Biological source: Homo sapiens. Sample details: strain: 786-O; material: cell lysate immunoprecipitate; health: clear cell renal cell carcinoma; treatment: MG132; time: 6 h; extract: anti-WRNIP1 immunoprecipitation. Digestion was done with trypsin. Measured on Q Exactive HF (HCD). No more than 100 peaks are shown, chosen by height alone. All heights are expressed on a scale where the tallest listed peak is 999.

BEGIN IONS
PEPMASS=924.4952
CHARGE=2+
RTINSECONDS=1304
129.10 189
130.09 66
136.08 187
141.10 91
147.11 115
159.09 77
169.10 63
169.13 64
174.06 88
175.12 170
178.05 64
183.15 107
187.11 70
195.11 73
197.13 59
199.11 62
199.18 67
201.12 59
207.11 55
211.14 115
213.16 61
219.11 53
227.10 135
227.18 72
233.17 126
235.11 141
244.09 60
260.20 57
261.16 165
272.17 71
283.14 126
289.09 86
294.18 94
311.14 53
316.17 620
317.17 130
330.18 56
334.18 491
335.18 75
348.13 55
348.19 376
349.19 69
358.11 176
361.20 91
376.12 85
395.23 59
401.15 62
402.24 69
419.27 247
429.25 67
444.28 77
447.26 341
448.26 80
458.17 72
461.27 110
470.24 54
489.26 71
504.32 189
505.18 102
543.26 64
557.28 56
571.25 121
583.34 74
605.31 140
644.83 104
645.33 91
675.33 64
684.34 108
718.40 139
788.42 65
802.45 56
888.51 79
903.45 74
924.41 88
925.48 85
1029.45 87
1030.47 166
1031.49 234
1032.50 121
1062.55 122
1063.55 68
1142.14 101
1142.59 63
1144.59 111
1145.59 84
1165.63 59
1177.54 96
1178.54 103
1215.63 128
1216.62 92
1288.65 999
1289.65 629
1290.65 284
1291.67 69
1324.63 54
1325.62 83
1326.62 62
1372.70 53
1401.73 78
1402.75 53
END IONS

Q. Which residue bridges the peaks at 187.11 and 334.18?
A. The residue matching the gap of 147.07 is phenylalanine (F), residue mass 147.07.

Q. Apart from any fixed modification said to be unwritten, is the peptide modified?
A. Yes, this peptide carries propionamide on C8.

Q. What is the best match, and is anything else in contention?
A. VSFLIPEC(+71.04)GILSEELK [0.90]

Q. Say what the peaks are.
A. y1-H2O 129.10 | y1-NH3 130.09 | y1 147.11 | b2-H2O 169.10 | b2 187.11 | y2 260.20 | b3-H2O 316.17 | b3-H2O iso1 317.17 | SFL-H2O internal 330.18 | b3 334.18 | b3 iso1 335.18 | SFL internal 348.19 | SFL internal iso1 349.19 | PEC(+71.04) internal 401.15 | a4 419.27 | b4-H2O 429.25 | b4 447.26 | b4 iso1 448.26 | PEC(+71.04)G internal 458.17 | SFLI internal 461.27 | PEC(+71.04)GI internal 571.25 | y5 605.31 | y11++ 644.83 | y11++ iso1 645.33 | PEC(+71.04)GIL internal 684.34 | y6 718.40 | y8 888.51 | y9 1062.55 | y9 iso1 1063.55 | y11 1288.65 | y11 iso1 1289.65 | y11 iso2 1290.65 | y11 iso3 1291.67 | y12 1401.73